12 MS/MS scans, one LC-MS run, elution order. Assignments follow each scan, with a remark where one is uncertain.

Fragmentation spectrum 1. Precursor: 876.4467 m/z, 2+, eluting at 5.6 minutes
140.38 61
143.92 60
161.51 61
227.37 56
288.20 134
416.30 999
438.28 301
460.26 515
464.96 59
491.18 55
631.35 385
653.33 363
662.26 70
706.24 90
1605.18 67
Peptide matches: not identified

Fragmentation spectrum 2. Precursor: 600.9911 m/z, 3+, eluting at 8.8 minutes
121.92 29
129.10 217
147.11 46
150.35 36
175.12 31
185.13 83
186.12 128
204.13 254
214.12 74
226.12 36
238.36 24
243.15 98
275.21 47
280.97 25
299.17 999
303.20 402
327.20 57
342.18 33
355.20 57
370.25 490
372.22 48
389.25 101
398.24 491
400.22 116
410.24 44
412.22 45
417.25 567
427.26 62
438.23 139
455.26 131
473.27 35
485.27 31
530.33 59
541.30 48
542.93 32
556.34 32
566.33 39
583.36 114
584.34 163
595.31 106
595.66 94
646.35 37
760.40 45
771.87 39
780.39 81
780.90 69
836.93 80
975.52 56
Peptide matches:
* KINENNISKNDDKLR [85%]
Elemental formula: C74H129N25O27 | Theoretical neutral mass: 1799.9490 Da | Protein: Uncharacterized protein (MMP0134, Q6M0Y4) | Protein positions: 61-75 | Taxon: Methanococcus maripaludis
Assignments: precursor-NH3+++ at 595.31 | y13++ at 780.39 | y14++ at 836.93 | y8+ at 975.52 | y6+ at 760.40 | y13-NH3++ at 771.87 | y5+ at 646.35 | y1+ at 175.12 | b4+ at 485.27

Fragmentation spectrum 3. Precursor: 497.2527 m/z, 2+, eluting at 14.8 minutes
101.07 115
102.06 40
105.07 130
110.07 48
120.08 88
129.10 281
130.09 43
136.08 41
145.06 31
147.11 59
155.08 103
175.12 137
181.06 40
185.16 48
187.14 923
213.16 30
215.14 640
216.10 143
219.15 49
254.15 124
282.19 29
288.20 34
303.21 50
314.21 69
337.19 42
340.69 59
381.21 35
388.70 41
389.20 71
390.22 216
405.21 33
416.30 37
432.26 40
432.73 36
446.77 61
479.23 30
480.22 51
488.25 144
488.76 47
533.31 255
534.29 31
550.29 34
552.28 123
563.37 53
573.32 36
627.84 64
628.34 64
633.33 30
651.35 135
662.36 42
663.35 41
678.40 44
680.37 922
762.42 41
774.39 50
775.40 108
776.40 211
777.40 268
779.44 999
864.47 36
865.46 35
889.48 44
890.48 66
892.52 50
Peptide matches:
* EGEDFKIR [85%]
Elemental formula: C43H68N12O15 | Theoretical neutral mass: 992.4927 Da | Protein: Putative HTH-type transcriptional regulatory protein MMP0678 (MMP0678, Q6LZF1) | Protein positions: 208-215 | Taxon: Methanococcus maripaludis
Assignments: precursor-H2O++ at 488.25 | y1+ at 175.12 | imm(F) at 120.08 | y4+ at 563.37 | y5+ at 678.40 | a1+ at 102.06 | y3+ at 416.30 | y7++ at 432.73 | y7+ at 864.47 | y2+ at 288.20 | y4++ at 282.19
Another precursor seems to contribute: TLVFTERK, charge 2, m/z 497.29; its peaks: y1+ at 147.11 | b2+ at 215.14 | y2+ at 303.21 | b3+ at 314.21 | y3+ at 432.26 | y4+ at 533.31 | y5+ at 680.37 | y6+ at 779.44

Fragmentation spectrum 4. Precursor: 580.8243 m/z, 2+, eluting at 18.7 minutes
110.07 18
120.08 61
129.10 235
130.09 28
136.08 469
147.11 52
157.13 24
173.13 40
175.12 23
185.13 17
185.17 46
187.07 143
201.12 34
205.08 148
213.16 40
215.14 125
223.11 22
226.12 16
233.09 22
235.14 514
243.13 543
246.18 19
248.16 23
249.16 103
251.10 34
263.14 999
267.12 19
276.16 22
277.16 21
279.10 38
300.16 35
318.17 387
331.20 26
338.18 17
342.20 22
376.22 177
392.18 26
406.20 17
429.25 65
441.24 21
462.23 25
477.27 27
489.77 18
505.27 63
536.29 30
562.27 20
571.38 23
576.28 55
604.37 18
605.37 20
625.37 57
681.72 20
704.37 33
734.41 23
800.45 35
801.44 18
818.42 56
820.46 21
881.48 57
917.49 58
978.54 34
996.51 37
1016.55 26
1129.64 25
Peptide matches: unidentified

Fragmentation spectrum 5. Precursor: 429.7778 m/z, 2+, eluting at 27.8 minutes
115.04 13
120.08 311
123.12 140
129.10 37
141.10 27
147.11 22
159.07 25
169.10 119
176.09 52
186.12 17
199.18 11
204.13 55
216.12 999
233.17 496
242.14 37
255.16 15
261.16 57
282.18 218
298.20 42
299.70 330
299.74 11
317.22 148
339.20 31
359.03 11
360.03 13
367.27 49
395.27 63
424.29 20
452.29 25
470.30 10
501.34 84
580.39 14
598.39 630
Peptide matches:
* FIPAIIGK [85%]
Elemental formula: C43H71N9O9 | Theoretical neutral mass: 857.5375 Da | Protein: Hypothetical nucleotide binding protein (MMP0281, Q6M0I9) | Protein positions: 512-519 | Taxon: Methanococcus maripaludis
Assignments: y6+ at 598.39 | a2+ at 233.17 | y6++ at 299.70 | imm(F) at 120.08 | internal IPA at 282.18 | y3+ at 317.22 | internal PA at 169.10 | y5+ at 501.34 | internal IPAI at 395.27 | b2+ at 261.16 | y2+ at 204.13 | y1-H2O+ at 129.10 | internal PA-CO at 141.10 | internal PAIIG at 452.29 | y1+ at 147.11 | y2-H2O+ at 186.12

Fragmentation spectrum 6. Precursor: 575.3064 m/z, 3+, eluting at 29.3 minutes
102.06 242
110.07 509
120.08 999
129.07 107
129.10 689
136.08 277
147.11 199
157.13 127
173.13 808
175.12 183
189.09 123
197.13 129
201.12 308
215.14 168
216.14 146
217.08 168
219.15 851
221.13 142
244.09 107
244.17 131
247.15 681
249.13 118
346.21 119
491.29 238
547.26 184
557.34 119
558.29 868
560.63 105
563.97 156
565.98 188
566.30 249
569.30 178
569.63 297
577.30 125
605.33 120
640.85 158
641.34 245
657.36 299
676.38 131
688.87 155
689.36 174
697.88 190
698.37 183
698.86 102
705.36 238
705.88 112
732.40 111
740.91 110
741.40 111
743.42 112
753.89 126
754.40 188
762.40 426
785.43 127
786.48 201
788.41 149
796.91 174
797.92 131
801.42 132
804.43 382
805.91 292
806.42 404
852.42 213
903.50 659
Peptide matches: unknown

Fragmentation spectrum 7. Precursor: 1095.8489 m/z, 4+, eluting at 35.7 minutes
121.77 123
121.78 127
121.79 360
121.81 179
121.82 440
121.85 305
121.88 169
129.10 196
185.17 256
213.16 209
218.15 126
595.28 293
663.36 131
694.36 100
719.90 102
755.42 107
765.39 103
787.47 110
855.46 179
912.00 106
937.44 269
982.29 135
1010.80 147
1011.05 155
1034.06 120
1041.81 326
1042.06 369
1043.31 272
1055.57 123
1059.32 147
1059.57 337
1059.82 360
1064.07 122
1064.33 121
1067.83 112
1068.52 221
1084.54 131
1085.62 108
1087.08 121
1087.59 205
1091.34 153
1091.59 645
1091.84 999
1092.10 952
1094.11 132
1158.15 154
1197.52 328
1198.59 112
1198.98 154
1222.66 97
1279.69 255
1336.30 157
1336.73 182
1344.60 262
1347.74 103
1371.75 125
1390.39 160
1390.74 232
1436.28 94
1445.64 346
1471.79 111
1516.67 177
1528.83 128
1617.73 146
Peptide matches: no peptide assigned

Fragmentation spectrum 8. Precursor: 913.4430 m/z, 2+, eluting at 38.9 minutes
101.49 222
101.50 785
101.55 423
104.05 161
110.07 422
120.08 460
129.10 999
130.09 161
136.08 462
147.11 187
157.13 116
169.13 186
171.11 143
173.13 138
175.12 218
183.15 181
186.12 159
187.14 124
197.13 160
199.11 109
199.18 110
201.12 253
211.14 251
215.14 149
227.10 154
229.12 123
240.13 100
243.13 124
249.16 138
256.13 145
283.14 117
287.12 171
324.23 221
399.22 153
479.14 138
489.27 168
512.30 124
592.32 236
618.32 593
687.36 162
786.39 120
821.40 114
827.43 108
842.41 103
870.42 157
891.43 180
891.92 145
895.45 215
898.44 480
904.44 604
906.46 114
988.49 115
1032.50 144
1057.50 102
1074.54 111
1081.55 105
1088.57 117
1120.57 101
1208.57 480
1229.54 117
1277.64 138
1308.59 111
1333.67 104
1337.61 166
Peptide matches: unassigned

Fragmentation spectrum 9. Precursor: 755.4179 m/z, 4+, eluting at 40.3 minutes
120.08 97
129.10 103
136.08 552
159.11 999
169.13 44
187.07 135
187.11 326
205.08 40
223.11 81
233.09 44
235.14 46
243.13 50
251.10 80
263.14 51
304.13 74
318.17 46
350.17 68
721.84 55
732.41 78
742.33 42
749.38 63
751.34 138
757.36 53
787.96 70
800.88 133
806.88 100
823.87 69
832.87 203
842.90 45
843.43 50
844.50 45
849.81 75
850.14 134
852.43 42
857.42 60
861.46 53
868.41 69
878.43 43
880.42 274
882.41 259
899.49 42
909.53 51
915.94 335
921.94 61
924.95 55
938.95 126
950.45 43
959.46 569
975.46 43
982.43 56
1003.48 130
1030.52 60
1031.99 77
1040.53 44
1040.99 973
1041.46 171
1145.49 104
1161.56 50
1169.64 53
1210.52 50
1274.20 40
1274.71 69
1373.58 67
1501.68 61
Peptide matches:
* TSSPVPIEEYVELPVKGYEGLETIKIK [45%]
Assignments: imm(Y) at 136.08 | y22+++ isotope at 850.14 | y1-H2O+ at 129.10 | y22+++ at 849.81 | y14++ at 787.96 | y22++ isotope at 1274.71 | y15++ at 844.50 | y22++ at 1274.20

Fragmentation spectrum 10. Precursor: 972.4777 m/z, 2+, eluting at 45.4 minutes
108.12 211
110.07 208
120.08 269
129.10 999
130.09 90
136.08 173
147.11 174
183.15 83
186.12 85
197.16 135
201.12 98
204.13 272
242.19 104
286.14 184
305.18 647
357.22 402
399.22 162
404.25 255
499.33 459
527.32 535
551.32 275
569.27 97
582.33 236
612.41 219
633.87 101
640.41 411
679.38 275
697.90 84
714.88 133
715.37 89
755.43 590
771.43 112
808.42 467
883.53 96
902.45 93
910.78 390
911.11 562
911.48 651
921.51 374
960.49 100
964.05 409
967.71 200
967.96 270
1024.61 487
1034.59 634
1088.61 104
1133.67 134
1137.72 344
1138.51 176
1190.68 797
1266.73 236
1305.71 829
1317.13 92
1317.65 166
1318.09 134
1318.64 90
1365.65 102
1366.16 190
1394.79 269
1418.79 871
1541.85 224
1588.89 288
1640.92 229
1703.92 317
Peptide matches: none found
Some peaks fit a peptide that may have been co-isolated: KIDGIIDGVLIEQFVTGK, charge 2, m/z 973.06; its peaks: y1+ at 147.11 | y2+ at 204.13 | b2+ at 242.19 | y3+ at 305.18 | b3+ at 357.22 | y4+ at 404.25 | b5+ at 527.32 | y5+ at 551.32 | b6+ at 640.41 | y6+ at 679.38 | b7+ at 755.43 | y7+ at 808.42 | y8+ at 921.51 | b10+ at 1024.61 | y9+ at 1034.59 | y11+ at 1190.68 | b12+ at 1266.73 | y12+ at 1305.71 | b13+ at 1394.79 | y13+ at 1418.79 | b14+ at 1541.85 | y15+ at 1588.89 | b15+ at 1640.92 | y16+ at 1703.92

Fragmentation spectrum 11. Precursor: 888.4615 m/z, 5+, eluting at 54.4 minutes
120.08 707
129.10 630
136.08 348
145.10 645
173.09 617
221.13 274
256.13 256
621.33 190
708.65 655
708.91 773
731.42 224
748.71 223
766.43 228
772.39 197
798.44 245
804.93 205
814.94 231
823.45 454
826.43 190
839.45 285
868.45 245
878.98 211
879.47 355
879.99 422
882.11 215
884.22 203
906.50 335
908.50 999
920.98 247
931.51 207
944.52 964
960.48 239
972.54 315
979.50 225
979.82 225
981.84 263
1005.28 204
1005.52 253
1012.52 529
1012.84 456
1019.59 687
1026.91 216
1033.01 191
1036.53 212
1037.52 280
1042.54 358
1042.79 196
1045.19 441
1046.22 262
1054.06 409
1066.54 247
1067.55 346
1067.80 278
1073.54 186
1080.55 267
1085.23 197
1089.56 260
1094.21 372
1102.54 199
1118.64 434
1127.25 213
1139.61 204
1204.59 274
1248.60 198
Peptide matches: unassigned

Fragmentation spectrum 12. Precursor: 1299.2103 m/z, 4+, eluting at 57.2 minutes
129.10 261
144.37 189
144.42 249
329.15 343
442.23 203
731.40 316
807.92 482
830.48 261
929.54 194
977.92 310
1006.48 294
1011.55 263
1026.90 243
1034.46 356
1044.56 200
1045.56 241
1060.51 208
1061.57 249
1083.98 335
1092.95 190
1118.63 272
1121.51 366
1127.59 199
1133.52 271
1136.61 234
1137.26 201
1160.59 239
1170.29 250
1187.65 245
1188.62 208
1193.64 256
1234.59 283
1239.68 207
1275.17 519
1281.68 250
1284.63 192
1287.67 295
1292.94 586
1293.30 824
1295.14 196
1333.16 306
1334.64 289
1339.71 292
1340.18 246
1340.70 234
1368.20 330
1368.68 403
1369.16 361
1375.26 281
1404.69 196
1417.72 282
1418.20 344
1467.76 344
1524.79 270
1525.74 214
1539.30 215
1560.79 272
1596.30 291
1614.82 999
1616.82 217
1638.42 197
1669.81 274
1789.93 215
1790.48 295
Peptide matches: unknown

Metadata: Organisms in this study: Nitratidesulfovibrio vulgaris str. Hildenborough and Methanococcus maripaludis S2. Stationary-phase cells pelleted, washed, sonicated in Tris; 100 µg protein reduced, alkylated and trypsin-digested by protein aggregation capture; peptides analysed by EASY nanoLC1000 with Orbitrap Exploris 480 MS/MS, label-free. Experimental condition: treatment: monoculture; material: whole cells; medium: CCMA medium, anaerobic, 37 °C; time: stationary phase. Digest: trypsin. Acquisition: HCD on Orbitrap Exploris 480.